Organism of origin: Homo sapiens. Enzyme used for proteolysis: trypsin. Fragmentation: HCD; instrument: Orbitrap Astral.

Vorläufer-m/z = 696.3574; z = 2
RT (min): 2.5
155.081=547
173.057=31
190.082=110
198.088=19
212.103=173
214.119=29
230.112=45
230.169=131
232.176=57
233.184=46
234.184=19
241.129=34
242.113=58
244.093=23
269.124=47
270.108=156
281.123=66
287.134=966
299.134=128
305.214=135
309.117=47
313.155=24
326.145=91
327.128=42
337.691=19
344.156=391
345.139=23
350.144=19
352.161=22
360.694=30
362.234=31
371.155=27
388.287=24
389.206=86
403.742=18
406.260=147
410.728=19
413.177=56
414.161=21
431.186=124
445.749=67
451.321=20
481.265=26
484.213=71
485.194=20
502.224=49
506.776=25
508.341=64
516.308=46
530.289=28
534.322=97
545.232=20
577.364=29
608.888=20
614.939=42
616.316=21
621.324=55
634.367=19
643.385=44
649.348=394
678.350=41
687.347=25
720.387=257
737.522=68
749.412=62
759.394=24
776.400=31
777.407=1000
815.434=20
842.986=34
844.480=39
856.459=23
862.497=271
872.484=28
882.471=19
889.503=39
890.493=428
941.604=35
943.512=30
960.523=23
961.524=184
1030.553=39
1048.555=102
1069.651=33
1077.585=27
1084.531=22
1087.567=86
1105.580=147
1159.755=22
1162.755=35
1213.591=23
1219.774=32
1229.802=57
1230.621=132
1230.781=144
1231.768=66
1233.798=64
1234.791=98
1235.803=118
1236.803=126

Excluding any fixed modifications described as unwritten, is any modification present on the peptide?
Yes, a TMTpro tag on the N-terminus.

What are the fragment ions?
190.08 → y2
287.13 → y3
344.16 → y4
431.19 → y5
502.22 → y6
406.26 → b1
534.32 → b2
649.35 → b3
720.39 → b4
777.41 → b5
890.49 → b6
961.52 → b7
1048.56 → b8
1105.58 → b9
173.06 → y2-NH3
269.12 → y3-H2O
270.11 → y3-NH3
326.15 → y4-H2O
327.13 → y4-NH3
413.18 → y5-H2O
414.16 → y5-NH3
484.21 → y6-H2O
485.19 → y6-NH3
516.31 → b2-H2O
759.39 → b5-H2O
872.48 → b6-H2O
943.51 → b7-H2O
1030.55 → b8-H2O
1087.57 → b9-H2O
749.41 → a5
862.50 → a6
1077.59 → a9
687.35 → p-H2O 2+
155.08 → internal GP
212.10 → internal GPG
242.11 → internal SGP
244.09 → internal QD
299.13 → internal SGPG
305.21 → intact tag

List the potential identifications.
(tmtpro)-TQDAGIASGPGN
Chance of being right: 0.99

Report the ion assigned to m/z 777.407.
The ion at m/z 777.407 is b5, corresponding to the first 5 residues (TQDAG), charge 1+.

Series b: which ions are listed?
b1, b2, b3, b4, b5, b6, b7, b8 and b9.

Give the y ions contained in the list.
y2, y3, y4, y5 and y6.